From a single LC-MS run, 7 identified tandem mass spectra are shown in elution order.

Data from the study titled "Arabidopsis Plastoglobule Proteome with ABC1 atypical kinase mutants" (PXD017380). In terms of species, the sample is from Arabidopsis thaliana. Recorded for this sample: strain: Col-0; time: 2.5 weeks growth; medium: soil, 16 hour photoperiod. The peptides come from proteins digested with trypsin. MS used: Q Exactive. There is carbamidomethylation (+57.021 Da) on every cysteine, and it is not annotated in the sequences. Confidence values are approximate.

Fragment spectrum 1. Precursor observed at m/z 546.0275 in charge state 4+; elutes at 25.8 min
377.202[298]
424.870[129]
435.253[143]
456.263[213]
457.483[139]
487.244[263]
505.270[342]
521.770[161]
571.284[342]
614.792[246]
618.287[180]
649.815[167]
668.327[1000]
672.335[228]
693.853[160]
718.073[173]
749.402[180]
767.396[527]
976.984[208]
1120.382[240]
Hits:
1. RDAIDTKNQADSVVYQTEK, probability 0.99
Peak annotations:
377.202[298] y3
424.870[129] ?
435.253[143] ?
456.263[213] b4
457.483[139] ?
487.244[263] y4-H2O
505.270[342] y4
521.770[161] b9++
571.284[342] b5
614.792[246] b11++
618.287[180] ?
649.815[167] ?
668.327[1000] y5
672.335[228] b6
693.853[160] ?
718.073[173] ?
749.402[180] ?
767.396[527] y6
976.984[208] ?
1120.382[240] ?

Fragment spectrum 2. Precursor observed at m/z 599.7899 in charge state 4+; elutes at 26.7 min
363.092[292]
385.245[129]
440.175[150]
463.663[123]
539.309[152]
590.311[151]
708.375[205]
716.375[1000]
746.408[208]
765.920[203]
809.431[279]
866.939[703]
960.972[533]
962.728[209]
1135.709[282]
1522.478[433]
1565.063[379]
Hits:
1. SDCISTDSVSNNEKIELKDNK, probability 0.90
Peak annotations:
363.092[292] b3
385.245[129] ?
440.175[150] ?
463.663[123] ?
539.309[152] ?
590.311[151] ?
708.375[205] ?
716.375[1000] y12++
746.408[208] y6
765.920[203] y13++
809.431[279] y14++
866.939[703] y15++
960.972[533] y17++
962.728[209] ?
1135.709[282] ?
1522.478[433] ?
1565.063[379] ?

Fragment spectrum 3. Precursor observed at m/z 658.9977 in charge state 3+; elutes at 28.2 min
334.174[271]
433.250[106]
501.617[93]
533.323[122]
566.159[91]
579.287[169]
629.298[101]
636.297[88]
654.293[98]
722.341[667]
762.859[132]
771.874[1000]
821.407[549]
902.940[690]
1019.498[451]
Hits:
1. GIYVVTADHGNAEDMVKR, probability 0.90
Peak annotations:
334.174[271] b3
433.250[106] b4
501.617[93] ?
533.323[122] y4
566.159[91] ?
579.287[169] ?
629.298[101] ?
636.297[88] y11++
654.293[98] ?
722.341[667] y13++
762.859[132] ?
771.874[1000] y14++
821.407[549] y15++
902.940[690] y16++
1019.498[451] y9

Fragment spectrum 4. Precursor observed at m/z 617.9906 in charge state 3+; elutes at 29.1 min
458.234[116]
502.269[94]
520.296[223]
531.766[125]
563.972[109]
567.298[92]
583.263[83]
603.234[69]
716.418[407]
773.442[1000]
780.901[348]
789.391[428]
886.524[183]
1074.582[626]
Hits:
1. YKDDQKGMIGPVMITR, probability 0.90
Peak annotations:
458.234[116] ?
502.269[94] ?
520.296[223] y4
531.766[125] ?
563.972[109] ?
567.298[92] ?
583.263[83] ?
603.234[69] ?
716.418[407] y6
773.442[1000] y7
780.901[348] y14++
789.391[428] ?
886.524[183] y8
1074.582[626] y10

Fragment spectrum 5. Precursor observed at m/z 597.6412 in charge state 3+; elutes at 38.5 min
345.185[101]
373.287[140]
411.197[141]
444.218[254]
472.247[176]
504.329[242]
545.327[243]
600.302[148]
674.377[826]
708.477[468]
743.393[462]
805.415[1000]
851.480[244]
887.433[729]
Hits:
1. TWQKDLDVMEELGVK, probability 0.90
Peak annotations:
345.185[101] ?
373.287[140] ?
411.197[141] ?
444.218[254] b7++
472.247[176] ?
504.329[242] ?
545.327[243] y5
600.302[148] ?
674.377[826] y6
708.477[468] ?
743.393[462] y13-H2O++
805.415[1000] y7
851.480[244] ?
887.433[729] b7

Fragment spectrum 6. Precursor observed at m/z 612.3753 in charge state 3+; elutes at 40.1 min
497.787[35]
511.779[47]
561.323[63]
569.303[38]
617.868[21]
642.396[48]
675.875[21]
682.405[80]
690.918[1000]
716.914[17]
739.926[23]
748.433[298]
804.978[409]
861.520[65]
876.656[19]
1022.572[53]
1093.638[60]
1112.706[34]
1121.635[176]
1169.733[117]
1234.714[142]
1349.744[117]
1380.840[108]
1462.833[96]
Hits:
1. LLLDPNGEELRLLVIK, probability 0.90
Peak annotations:
497.787[35] ?
511.779[47] ?
561.323[63] ?
569.303[38] ?
617.868[21] ?
642.396[48] y11++
675.875[21] ?
682.405[80] y12-NH3++
690.918[1000] y12++
716.914[17] ?
739.926[23] y13-NH3++
748.433[298] y13++
804.978[409] y14++
861.520[65] y15++
876.656[19] ?
1022.572[53] ?
1093.638[60] ?
1112.706[34] y9
1121.635[176] ?
1169.733[117] y10
1234.714[142] ?
1349.744[117] ?
1380.840[108] y12
1462.833[96] ?

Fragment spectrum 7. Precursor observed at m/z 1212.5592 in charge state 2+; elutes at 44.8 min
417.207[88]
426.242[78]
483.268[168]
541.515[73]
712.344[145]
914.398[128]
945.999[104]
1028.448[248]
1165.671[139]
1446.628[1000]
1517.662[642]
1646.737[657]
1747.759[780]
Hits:
1. SLTDFLTEAGDFVNSDGGDGGPPR, probability 0.90
Peak annotations:
417.207[88] ?
426.242[78] y4
483.268[168] y5
541.515[73] ?
712.344[145] y8
914.398[128] y10
945.999[104] ?
1028.448[248] y11
1165.671[139] ?
1446.628[1000] y15
1517.662[642] y16
1646.737[657] ?
1747.759[780] y18